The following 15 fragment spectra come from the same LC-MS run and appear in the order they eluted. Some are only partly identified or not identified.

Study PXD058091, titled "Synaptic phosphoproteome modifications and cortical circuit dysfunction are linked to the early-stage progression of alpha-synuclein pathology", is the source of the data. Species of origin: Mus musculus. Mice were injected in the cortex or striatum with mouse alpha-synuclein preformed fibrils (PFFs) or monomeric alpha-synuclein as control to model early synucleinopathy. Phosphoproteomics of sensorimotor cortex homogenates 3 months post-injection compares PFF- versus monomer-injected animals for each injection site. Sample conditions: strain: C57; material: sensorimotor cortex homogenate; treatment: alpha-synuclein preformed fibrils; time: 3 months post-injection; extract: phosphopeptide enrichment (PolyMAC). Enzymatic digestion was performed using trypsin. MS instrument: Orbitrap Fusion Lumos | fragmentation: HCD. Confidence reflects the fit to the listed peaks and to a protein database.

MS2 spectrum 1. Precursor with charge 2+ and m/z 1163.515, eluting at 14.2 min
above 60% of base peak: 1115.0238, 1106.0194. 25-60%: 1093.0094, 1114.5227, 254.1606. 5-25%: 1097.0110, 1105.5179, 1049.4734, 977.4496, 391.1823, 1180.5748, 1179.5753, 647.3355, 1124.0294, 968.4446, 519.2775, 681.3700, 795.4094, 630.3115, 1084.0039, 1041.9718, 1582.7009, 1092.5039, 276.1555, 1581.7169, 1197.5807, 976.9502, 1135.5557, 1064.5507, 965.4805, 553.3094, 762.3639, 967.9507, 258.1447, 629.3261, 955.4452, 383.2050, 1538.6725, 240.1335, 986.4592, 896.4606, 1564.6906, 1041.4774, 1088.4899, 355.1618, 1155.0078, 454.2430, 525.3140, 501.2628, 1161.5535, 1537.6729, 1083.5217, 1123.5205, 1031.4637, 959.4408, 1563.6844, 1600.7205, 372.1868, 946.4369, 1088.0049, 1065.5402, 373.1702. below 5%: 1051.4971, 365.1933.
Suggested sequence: RPEAVQNTS(+79.97)VDASEDQKDEK, probable, 90%; or RPEAVQNTSVDAS(+79.97)EDQKDEK, unlikely, 5%
PTMs: phosphorylation on S9
Elemental formula: C90H149N28O42P
Intensity explained: 47%
Ions assigned for the first candidate: 254.1606 [b2], 258.1447 [y2-H2O], 276.1555 [y2], 365.1933 [b3-H2O], 372.1868 [int DQK], 373.1702 [y3-H2O], 383.2050 [b3], 391.1823 [y3], 454.2430 [b4], 501.2628 [y4-H2O], 519.2775 [y4], 525.3140 [a5], 553.3094 [b5], 629.3261 [y5-H2O], 630.3115 [y5-NH3], 647.3355 [y5], 681.3700 [b6], 762.3639 [y6], 795.4094 [b7], 896.4606 [b8], 965.4805 [b9-H3PO4], 976.9502 [b18-H3PO4++], 977.4496 [b18-H3PO4++ iso1], 1031.4637 [y9-H2O], 1041.4774 [b19-H3PO4++], 1041.9718 [b19-H3PO4++ iso1], 1049.4734 [y9], 1064.5507 [b10-H3PO4], 1114.5227 [p-H3PO4++], 1155.0078 [p-NH3++], 1179.5753 [b11-H3PO4], 1180.5748 [b11-H3PO4 iso1], 1581.7169 [b15-H3PO4]

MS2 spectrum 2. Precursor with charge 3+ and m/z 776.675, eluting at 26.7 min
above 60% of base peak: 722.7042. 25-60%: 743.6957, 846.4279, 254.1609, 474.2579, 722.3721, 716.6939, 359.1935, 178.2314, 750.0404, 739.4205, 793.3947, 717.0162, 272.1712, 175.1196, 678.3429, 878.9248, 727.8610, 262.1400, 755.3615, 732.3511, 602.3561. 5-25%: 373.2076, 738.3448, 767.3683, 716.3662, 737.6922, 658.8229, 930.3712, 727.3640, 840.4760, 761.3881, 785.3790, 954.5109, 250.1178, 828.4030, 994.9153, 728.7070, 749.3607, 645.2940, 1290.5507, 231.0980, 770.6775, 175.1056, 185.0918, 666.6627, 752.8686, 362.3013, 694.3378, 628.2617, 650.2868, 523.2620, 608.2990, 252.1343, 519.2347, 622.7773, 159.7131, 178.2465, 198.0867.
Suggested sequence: QSVM(+15.99)NS(+79.97)PTATM(+15.99)NNTHSNILR, likely, 70%; or QS(+79.97)VM(+15.99)NSPTATM(+15.99)NNTHSNILR, unlikely, 20%
Species: Mus musculus
Ions assigned for the first candidate: 175.1196 [y1], 198.0867 [b2-H2O], 602.3561 [y5], 608.2990 [y10++], 658.8229 [y11++], 694.3378 [y12++], 739.4205 [y6], 761.3881 [y14-CH4SO++], 770.6775 [p-H2O+++], 793.3947 [y14++], 840.4760 [y7], 954.5109 [y8]

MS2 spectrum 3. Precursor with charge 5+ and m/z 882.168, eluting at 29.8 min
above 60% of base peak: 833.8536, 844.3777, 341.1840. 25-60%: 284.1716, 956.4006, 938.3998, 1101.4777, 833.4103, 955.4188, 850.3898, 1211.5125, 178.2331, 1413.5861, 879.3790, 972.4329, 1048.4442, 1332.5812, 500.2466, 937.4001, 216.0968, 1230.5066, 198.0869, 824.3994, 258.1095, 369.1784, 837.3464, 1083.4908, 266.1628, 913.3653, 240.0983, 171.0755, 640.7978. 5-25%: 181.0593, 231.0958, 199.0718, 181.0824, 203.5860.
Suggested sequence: QSGLYDGQTHQTVTNC(+57.02)AQDRES(+79.97)PDGSYTEEQSQESEHK, unlikely, 35%; or QSGLYDGQTHQTVTNC(+57.02)AQDRESPDGS(+79.97)YTEEQSQESEHK, unlikely, 5%; or QSGLYDGQTHQT(+79.97)VTNC(+57.02)AQDRESPDGSYTEEQSQESEHK, unlikely, 5%
Ions assigned for the first candidate: 198.0869 [b2-H2O], 199.0718 [b2-NH3], 216.0968 [b2], 266.1628 [y2-H2O], 284.1716 [y2], 369.1784 [b4-NH3], 500.2466 [y4], 844.3777 [y7], 955.4188 [y8-NH3], 972.4329 [y8], 1101.4777 [y9], 1230.5066 [y10], 1413.5861 [b25++]

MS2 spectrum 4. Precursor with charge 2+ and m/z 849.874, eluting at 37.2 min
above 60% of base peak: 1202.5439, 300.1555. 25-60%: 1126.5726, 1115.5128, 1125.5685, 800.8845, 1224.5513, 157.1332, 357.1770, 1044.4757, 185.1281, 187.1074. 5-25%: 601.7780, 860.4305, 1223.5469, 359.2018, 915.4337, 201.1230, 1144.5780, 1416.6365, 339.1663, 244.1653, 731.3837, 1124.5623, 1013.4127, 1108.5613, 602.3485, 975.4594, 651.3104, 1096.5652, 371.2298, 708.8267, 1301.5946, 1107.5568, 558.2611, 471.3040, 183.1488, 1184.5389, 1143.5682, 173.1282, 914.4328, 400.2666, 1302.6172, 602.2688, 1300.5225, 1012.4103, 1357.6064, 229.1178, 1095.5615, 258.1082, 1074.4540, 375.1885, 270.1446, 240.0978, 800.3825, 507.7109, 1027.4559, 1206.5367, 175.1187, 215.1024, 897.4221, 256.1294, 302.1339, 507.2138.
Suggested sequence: ALDVSAS(+79.97)DEEMARPK, confident, 99%
PTMs: phosphorylation on S7
Elemental formula: C66H112N19O29PS
Intensity explained: 55%
Species: Mus musculus
Ions assigned: 157.1332 [a2], 185.1281 [b2], 187.1074 [int VS], 201.1230 [int LD-CO], 215.1024 [int DV], 229.1178 [int LD], 244.1653 [y2], 300.1555 [b3], 302.1339 [int DVS], 400.2666 [y3], 471.3040 [y4], 558.2611 [y10-H3PO4++], 601.7780 [y11-H3PO4++], 602.3485 [y5], 651.3104 [y12-H3PO4++], 708.8267 [y13-H3PO4++], 731.3837 [y6], 800.8845 [p-H3PO4++], 860.4305 [y7], 975.4594 [y8], 1044.4757 [y9-H3PO4], 1115.5128 [y10-H3PO4], 1202.5439 [y11-H3PO4], 1300.5225 [y11], 1357.6064 [b13-H3PO4], 1416.6365 [y13-H3PO4]

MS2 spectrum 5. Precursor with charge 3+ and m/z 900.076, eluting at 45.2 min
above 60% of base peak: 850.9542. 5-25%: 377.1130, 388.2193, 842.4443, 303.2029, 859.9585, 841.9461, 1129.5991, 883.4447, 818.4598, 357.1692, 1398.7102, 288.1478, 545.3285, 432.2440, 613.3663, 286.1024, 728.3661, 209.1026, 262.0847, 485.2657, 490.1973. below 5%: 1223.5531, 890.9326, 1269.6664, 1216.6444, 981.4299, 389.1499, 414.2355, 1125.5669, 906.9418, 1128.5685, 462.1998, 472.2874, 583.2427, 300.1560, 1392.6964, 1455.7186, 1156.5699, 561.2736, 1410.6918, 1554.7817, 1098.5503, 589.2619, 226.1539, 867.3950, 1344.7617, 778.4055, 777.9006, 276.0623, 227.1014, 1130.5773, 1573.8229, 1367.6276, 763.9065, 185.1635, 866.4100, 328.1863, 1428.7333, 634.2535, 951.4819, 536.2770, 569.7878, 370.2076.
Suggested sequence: TC(+57.02)DIVIEGSQSPTSPVC(+57.02)SS(+79.97)PKPGSK, likely, 70%; or TC(+57.02)DIVIEGSQSPTSPVC(+57.02)S(+79.97)SPKPGSK, unlikely, 20%
Species: Mus musculus
Ions assigned for the first candidate: 262.0847 [b2], 370.2076 [y4-H2O], 377.1130 [b3], 388.2193 [y4], 462.1998 [a4], 490.1973 [b4], 561.2736 [a5], 589.2619 [b5], 613.3663 [y6], 867.3950 [y8], 1125.5669 [y11-H3PO4], 1223.5531 [y11], 1410.6918 [y14-H3PO4]

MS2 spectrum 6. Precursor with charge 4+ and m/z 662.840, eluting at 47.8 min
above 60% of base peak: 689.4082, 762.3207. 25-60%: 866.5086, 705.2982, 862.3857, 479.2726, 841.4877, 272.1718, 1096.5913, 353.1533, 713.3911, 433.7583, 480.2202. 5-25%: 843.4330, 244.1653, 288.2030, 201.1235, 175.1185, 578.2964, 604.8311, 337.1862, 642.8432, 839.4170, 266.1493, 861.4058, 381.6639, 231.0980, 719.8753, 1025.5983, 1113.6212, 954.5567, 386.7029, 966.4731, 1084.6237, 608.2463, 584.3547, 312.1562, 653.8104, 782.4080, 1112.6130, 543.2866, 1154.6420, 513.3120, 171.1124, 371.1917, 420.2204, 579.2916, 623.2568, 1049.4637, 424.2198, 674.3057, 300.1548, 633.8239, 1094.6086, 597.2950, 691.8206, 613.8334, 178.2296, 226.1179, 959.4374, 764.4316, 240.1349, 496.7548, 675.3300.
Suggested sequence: RAPPGPLPPAASPGPPAASPPAAPSS(+79.97)PR, possible, 60%; or RAPPGPLPPAASPGPPAASPPAAPS(+79.97)SPR, unlikely, 20%; or RAPPGPLPPAASPGPPAAS(+79.97)PPAAPSSPR, unlikely, 10%
Species: Mus musculus
Ions assigned for the first candidate: 175.1185 [y1], 240.1349 [int PAA], 266.1493 [int APP], 272.1718 [y2], 337.1862 [int PPAA], 424.2198 [int PPAAS], 479.2726 [b5], 480.2202 [y9++], 623.2568 [y5], 642.8432 [y14-H3PO4++], 689.4082 [b7], 691.8206 [y14++], 719.8753 [y16-H3PO4++], 862.3857 [y8], 954.5567 [b10], 959.4374 [y9], 1025.5983 [b11], 1084.6237 [a12], 1094.6086 [b12-H2O], 1096.5913 [b25-H2O++], 1112.6130 [b12], 1113.6212 [b12 iso1]

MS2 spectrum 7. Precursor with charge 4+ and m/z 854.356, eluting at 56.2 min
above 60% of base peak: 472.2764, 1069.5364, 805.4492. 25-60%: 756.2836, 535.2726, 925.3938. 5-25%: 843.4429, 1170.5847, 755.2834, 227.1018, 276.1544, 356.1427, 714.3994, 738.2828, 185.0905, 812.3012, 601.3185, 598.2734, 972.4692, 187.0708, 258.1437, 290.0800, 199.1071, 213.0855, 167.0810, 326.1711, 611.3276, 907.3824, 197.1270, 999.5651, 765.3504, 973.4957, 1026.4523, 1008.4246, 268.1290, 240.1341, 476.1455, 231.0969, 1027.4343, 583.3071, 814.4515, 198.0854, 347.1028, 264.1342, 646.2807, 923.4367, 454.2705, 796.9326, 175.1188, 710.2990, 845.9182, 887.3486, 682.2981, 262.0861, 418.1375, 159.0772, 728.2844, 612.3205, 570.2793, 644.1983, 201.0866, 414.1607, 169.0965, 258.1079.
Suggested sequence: GSAES(+79.97)PDEGITTTEGEGEC(+57.02)EQTPEELEPVEK, likely, 75%; or GS(+79.97)AESPDEGITTTEGEGEC(+57.02)EQTPEELEPVEK, unlikely, 10%
Species: Mus musculus
Ions assigned for the first candidate: 159.0772 [int SA], 185.0905 [int PD-CO], 187.0708 [int EG], 197.1270 [int PV], 198.0854 [b3-H2O], 199.1071 [int TP], 201.0866 [int AE], 213.0855 [int PD], 227.1018 [int PE], 231.0969 [int TE], 258.1079 [int EQ], 258.1437 [y2-H2O], 262.0861 [int EC(+57.02)-CO], 276.1544 [y2], 290.0800 [int EC(+57.02)], 326.1711 [int EPV], 347.1028 [int GEC(+57.02)], 356.1427 [int PEE], 414.1607 [b5-H3PO4], 418.1375 [int C(+57.02)EQ], 472.2764 [y4], 476.1455 [int EGEC(+57.02)], 535.2726 [y9++], 583.3071 [y5-H2O], 598.2734 [int PEELE], 601.3185 [y5], 714.3994 [y6], 755.2834 [b8-H3PO4], 812.3012 [b9-H3PO4], 843.4429 [y7], 925.3938 [b10-H3PO4], 1069.5364 [y9], 1170.5847 [y10]

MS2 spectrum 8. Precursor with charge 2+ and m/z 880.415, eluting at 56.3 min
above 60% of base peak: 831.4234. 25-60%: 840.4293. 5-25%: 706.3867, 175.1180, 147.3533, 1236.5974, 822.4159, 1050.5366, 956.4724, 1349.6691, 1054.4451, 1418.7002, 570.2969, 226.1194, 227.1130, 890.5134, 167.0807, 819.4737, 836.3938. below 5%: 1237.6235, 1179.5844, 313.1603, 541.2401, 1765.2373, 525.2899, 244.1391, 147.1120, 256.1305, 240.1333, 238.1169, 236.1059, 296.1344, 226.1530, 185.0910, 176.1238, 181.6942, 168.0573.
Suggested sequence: SRS(+79.97)IGEC(+57.02)ALPSAYIR, confident, 98%
PTMs: phosphorylation on S3 and carbamidomethylation on C7
Elemental formula: C71H119N22O26PS
Intensity explained: 65%
Species: Mus musculus
Ions assigned: 167.0807 [int PS-H2O], 175.1180 [y1], 185.0910 [int PS], 227.1130 [b2-NH3], 238.1169 [int PSA-H2O], 244.1391 [b2], 256.1305 [int PSA], 313.1603 [b3-H3PO4], 706.3867 [y6], 819.4737 [y7], 831.4234 [p-H3PO4++], 890.5134 [y8], 956.4724 [b9-H3PO4], 1050.5366 [y9], 1054.4451 [b9], 1179.5844 [y10], 1236.5974 [y11], 1349.6691 [y12], 1418.7002 [y13-H3PO4]

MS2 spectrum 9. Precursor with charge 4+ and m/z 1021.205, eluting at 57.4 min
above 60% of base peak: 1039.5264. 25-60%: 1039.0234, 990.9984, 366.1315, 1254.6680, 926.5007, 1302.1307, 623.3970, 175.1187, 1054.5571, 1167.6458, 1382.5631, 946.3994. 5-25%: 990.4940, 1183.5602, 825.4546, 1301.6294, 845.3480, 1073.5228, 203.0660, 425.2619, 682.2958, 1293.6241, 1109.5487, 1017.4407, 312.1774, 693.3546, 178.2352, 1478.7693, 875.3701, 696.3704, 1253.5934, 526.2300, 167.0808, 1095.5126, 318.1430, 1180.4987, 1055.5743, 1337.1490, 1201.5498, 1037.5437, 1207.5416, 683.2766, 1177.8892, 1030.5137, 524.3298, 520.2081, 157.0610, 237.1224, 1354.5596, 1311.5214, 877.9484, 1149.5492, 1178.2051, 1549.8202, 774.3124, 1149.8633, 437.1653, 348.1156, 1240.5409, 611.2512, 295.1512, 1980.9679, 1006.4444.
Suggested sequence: SDYATYSNSNHAAPSSNAS(+79.97)PPEGFASHSLQTSDVVIHR, probable, 85%; or SDYATYSNSNHAAPS(+79.97)SNASPPEGFASHSLQTSDVVIHR, unlikely, 5%; or SDYATYSNSNHAAPSS(+79.97)NASPPEGFASHSLQTSDVVIHR, unlikely, 5%
PTMs: phosphorylation on S19
Elemental formula: C170H254N51O65P
Intensity explained: 65%
Ions assigned for the first candidate: 175.1187 [y1], 203.0660 [b2], 295.1512 [y2-NH3], 312.1774 [y2], 348.1156 [b3-H2O], 366.1315 [b3], 425.2619 [y3], 437.1653 [b4], 520.2081 [b5-H2O], 524.3298 [y4], 623.3970 [y5], 696.3704 [y12++], 825.4546 [y7], 926.5007 [y8], 990.4940 [y18++], 990.9984 [y18++ iso1], 1030.5137 [y19-NH3++], 1037.5437 [y9-NH3], 1039.0234 [y19++], 1039.5264 [y19++ iso1], 1054.5571 [y9], 1167.6458 [y10], 1254.6680 [y11], 1301.6294 [y25-H3PO4++], 1302.1307 [y25-H3PO4++ iso1], 1311.5214 [b12], 1337.1490 [y26-H3PO4++], 1354.5596 [a13], 1382.5631 [b13], 1478.7693 [y13], 1549.8202 [y14]

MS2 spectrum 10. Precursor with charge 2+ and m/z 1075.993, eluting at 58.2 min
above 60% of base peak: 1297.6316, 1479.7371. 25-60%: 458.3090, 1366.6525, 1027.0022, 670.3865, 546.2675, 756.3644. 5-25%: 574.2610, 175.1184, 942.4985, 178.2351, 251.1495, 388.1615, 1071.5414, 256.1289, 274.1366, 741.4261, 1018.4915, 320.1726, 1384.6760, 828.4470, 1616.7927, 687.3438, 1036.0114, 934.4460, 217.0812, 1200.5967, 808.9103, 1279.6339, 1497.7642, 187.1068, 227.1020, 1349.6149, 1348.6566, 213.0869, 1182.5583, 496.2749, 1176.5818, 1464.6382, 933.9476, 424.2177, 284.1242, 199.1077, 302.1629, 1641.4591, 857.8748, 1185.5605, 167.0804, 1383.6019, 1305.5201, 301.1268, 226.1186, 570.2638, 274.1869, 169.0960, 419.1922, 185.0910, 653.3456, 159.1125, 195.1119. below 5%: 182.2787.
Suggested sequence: SVSYHLS(+79.97)PEENSAPDALVR, confident, 99%
PTMs: phosphorylation on S7
Elemental formula: C89H140N25O35P
Intensity explained: 81%
Ions assigned: 159.1125 [a2], 169.0960 [b2-H2O], 175.1184 [y1], 185.0910 [int PD-CO], 187.1068 [b2], 199.1077 [int PE-CO], 213.0869 [int PD], 227.1020 [int PE], 251.1495 [int HL], 256.1289 [b3-H2O], 274.1366 [b3], 274.1869 [y2], 284.1242 [int APD], 301.1268 [int YH], 388.1615 [int SYH], 419.1922 [b4-H2O], 458.3090 [y4], 496.2749 [int PDALV], 546.2675 [a5], 574.2610 [b5], 670.3865 [y6], 687.3438 [b6], 741.4261 [y7], 756.3644 [b7-H3PO4], 808.9103 [y15-H3PO4++], 828.4470 [y8], 933.9476 [y17-H3PO4++], 934.4460 [y17-H3PO4++ iso1], 942.4985 [y9], 1027.0022 [p-H3PO4++], 1071.5414 [y10], 1182.5583 [y11-H2O], 1200.5967 [y11], 1279.6339 [y12-H2O], 1297.6316 [y12], 1305.5201 [b11-H2O], 1366.6525 [y13-H3PO4], 1383.6019 [b13-H3PO4], 1464.6382 [y13], 1479.7371 [y14-H3PO4], 1616.7927 [y15-H3PO4]

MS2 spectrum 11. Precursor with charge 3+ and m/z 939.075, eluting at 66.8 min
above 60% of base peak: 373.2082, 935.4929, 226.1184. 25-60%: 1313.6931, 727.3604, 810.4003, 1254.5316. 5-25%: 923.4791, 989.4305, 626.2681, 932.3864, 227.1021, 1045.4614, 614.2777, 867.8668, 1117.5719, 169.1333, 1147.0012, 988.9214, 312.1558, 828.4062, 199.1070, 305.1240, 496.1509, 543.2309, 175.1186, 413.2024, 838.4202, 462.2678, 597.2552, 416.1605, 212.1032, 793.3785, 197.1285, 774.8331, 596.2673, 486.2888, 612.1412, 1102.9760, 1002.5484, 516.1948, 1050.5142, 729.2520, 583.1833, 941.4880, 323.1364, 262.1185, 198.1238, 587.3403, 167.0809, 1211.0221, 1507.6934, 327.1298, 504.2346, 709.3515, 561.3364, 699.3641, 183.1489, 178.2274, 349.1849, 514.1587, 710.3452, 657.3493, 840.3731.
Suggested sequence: QS(+79.97)SMDSEGNFNPQPVDTSNITIPEK, possible, 45%; or QSS(+79.97)MDSEGNFNPQPVDTSNITIPEK, unlikely, 35%; or QSSMDS(+79.97)EGNFNPQPVDTSNITIPEK, unlikely, 5%
Species: Mus musculus
Ions assigned for the first candidate: 312.1558 [int PVD], 373.2082 [y3], 413.2024 [int PVDT], 416.1605 [b4-H3PO4], 486.2888 [y4], 587.3403 [y5], 612.1412 [b5-NH3], 614.2777 [int PVDTSN], 657.3493 [y12++], 1002.5484 [y9], 1050.5142 [y19++], 1117.5719 [y10], 1313.6931 [y12]
Probable second peptide in the scan: HGGYQPSDEHKTDLNPDNLQGGDDLDPNYVLSSR/4 at m/z 939.19, with 175.1186 [y1], 349.1849 [y3], 462.2678 [y4], 543.2309 [b5], 561.3364 [y5], 935.4929 [y8], 1507.6934 [y14]

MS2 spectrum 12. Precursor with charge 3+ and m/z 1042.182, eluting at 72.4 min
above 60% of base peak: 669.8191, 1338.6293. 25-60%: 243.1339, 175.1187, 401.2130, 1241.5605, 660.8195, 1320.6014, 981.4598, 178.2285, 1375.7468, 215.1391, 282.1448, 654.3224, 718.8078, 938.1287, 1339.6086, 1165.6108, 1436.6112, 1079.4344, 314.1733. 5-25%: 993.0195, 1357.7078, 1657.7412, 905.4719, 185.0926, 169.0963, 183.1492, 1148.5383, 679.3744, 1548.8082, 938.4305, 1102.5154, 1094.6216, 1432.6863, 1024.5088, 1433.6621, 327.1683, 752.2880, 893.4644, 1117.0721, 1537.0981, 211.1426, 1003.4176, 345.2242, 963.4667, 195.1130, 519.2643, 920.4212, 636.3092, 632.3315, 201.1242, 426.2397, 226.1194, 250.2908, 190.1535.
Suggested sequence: LEAPPSPSLGSGLGSKPLPPYPTEPSS(+79.97)PER, likely, 70%; or LEAPPSPSLGSGLGSKPLPPYPTEPS(+79.97)SPER, unlikely, 20%
Species: Mus musculus
Ions assigned for the first candidate: 169.0963 [int AP], 175.1187 [y1], 183.1492 [int PL-CO], 185.0926 [int PS], 195.1130 [int PP], 201.1242 [int SL], 211.1426 [int PL], 215.1391 [a2], 243.1339 [b2], 282.1448 [int PPS], 314.1733 [b3], 401.2130 [y3], 654.3224 [y6-H3PO4], 669.8191 [y12-H3PO4++], 718.8078 [y12++], 752.2880 [y6], 981.4598 [y9-H3PO4], 1079.4344 [y9], 1241.5605 [y11-H3PO4], 1338.6293 [y12-H3PO4], 1432.6863 [y28-H2O++], 1436.6112 [y12]

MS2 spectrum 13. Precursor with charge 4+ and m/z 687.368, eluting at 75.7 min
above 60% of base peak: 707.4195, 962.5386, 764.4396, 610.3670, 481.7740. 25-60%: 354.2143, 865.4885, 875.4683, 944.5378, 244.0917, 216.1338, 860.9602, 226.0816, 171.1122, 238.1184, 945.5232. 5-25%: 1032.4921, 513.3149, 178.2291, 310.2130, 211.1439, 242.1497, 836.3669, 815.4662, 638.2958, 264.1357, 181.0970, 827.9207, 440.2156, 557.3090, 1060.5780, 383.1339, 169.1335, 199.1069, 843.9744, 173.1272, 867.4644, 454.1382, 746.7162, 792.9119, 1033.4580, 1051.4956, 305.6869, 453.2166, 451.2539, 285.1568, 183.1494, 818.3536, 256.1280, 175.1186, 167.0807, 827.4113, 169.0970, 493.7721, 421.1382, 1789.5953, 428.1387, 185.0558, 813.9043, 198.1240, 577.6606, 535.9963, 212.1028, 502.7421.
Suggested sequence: SKS(+79.97)PPKVPIVIQDDSLPTGPPPQIR, probable, 85%
PTMs: phosphorylation on S3
Elemental formula: C120H201N32O39P
Intensity explained: 60%
Species: Mus musculus
Ions assigned: 175.1186 [y1], 183.1494 [int PI-CO], 198.1240 [b2-H2O], 199.1069 [b2-NH3], 211.1439 [int PI], 216.1338 [b2], 238.1184 [int PTG-H2O], 242.1497 [int IQ], 244.0917 [int QD], 256.1280 [int PTG], 285.1568 [b3-H3PO4], 305.6869 [y5++], 310.2130 [int VPI], 354.2143 [y6++], 383.1339 [b3], 481.7740 [y9++], 513.3149 [y4], 557.3090 [b10++], 610.3670 [y5], 707.4195 [y6], 764.4396 [y7], 792.9119 [b14++], 827.4113 [b15-H2O++], 843.9744 [b16-H3PO4++], 865.4885 [y8], 944.5378 [y9-H2O], 945.5232 [y9-NH3], 962.5386 [y9]

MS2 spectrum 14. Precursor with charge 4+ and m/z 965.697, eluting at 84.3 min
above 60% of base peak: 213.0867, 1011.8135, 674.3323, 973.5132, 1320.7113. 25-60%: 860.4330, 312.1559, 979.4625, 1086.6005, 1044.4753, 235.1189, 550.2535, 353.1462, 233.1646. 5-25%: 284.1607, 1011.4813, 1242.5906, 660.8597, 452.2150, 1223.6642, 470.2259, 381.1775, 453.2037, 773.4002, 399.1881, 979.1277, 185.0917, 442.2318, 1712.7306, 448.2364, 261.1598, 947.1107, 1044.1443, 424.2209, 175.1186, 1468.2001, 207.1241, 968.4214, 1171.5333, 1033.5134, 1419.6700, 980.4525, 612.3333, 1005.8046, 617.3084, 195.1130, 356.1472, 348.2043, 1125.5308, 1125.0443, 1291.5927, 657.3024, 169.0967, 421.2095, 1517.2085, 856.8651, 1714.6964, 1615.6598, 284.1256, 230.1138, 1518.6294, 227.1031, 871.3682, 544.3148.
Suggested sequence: FLPDVSAPPPEEPHSDS(+79.97)EGAGSGAQPHLLSVPELC(+57.02)R, unlikely, 35%; or FLPDVSAPPPEEPHS(+79.97)DSEGAGSGAQPHLLSVPELC(+57.02)R, unlikely, 25%; or FLPDVSAPPPEEPHSDSEGAGS(+79.97)GAQPHLLSVPELC(+57.02)R, unlikely, 20%; or FLPDVS(+79.97)APPPEEPHSDSEGAGSGAQPHLLSVPELC(+57.02)R, unlikely, 10%
Species: Mus musculus
Ions assigned for the first candidate: 175.1186 [y1], 233.1646 [a2], 261.1598 [b2], 284.1607 [int SVP], 312.1559 [int PDV], 348.2043 [int PHL], 356.1472 [int PEE], 399.1881 [int PDVS], 421.2095 [int PPPE], 448.2364 [y3], 470.2259 [int PDVSA], 550.2535 [int PPPEE], 612.3333 [y10++], 657.3024 [y5-NH3], 660.8597 [y11++], 674.3323 [y5], 773.4002 [y6], 860.4330 [y7], 973.5132 [y8], 1044.1443 [y29+++], 1044.4753 [y29+++ iso1], 1086.6005 [y9], 1125.0443 [y22-H3PO4++], 1223.6642 [y10], 1320.7113 [y11], 1419.6700 [y27-H3PO4++], 1468.2001 [y28-H3PO4++]

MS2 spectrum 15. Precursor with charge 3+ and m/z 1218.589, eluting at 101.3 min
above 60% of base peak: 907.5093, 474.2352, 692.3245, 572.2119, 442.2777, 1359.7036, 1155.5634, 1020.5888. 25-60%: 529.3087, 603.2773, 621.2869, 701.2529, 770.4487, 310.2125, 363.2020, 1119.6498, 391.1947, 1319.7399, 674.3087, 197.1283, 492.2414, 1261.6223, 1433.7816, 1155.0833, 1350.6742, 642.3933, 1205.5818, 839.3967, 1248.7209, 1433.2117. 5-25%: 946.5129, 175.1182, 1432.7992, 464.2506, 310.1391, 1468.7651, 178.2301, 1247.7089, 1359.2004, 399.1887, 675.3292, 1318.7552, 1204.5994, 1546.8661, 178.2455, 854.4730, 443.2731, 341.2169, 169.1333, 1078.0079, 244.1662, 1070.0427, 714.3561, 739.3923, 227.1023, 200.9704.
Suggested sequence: (-17.03)-QLS(+79.97)PTEAFPVLVGDMDNSGSLNAQVIHQLSPGLR, probable, 95%
PTMs: cyclisation to pyroglutamate on the N-terminus and phosphorylation on S3
Elemental formula: C156H250N43O54PS
Intensity explained: 54%
Species: Mus musculus
Ions assigned: 175.1182 [y1], 197.1283 [a2], 310.2125 [int PVL], 341.2169 [int QVI], 391.1947 [b4-H3PO4], 399.1887 [int PTEA], 442.2777 [y4], 492.2414 [b5-H3PO4], 529.3087 [y5], 572.2119 [b5-H2O], 621.2869 [b6-H3PO4], 642.3933 [y6], 692.3245 [b7-H3PO4], 701.2529 [b6-H2O], 770.4487 [y7], 839.3967 [b8-H3PO4], 907.5093 [y8], 1020.5888 [y9], 1119.6498 [y10], 1204.5994 [y23++], 1247.7089 [y11], 1248.7209 [y11 iso1], 1318.7552 [y12], 1359.2004 [y26++], 1432.7992 [y13]